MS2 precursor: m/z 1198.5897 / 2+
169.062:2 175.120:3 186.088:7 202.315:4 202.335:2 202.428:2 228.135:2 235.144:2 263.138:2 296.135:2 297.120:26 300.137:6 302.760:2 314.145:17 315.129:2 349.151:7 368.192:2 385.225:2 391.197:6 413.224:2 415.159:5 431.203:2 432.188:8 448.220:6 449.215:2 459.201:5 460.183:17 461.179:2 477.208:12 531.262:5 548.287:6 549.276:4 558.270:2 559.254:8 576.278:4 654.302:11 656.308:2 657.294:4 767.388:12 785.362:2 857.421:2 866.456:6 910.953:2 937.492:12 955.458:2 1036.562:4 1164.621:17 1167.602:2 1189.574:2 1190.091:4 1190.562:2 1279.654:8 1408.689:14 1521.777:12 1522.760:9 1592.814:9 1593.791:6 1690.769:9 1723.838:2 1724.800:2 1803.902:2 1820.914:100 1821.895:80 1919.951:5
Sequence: QGQYVPMAIEDQVAVIYC(cam)GVR
Confidence in the match: very strong, 99%
Molecular formula: C105H166N28O32S2 | Monoisotopic mass: 2395.1664 Da | Mass error: -0.7 ppm | Explained intensity: 70% | Bonds covered: 16 of 20 | Precursor neutral mass: 2395.165 Da
Ion assignments: 169.062 is b2-NH3, 175.120 is y1, 186.088 is b2, 228.135 is int. QV, 235.144 is int. YV-CO, 263.138 is int. YV, 296.135 is b3-H2O, 297.120 is b3-NH3, 300.137 is int. PMA, 314.145 is b3, 349.151 is int. GQY, 391.197 is int. QYV, 413.224 is int. PMAI, 448.220 is int. GQYV, 449.215 is a4, 459.201 is b4-H2O, 460.183 is b4-NH3, 477.208 is b4, 548.287 is a5, 558.270 is b5-H2O, 559.254 is b5-NH3, 576.278 is b5, 654.302 is y5, 656.308 is b6-NH3, 657.294 is int. PMAIED, 767.388 is y6, 866.456 is y7, 910.953 is y16^2, 937.492 is y8, 1036.562 is y9, 1164.621 is y10, 1189.574 is prec-H2O^2, 1190.091 is prec-NH3^2, 1279.654 is y11, 1408.689 is y12, 1521.777 is y13, 1592.814 is y14, 1723.838 is y15, 1820.914 is y16, 1919.951 is y17

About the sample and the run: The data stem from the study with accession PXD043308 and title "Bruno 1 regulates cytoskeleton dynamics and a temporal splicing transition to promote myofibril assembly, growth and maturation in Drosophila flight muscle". The sample originates from Drosophila melanogaster. Sample conditions: material: flight muscle. Proteins were digested with trypsin. For these measurements the instrument was Q Exactive HF and fragmentation was done by HCD.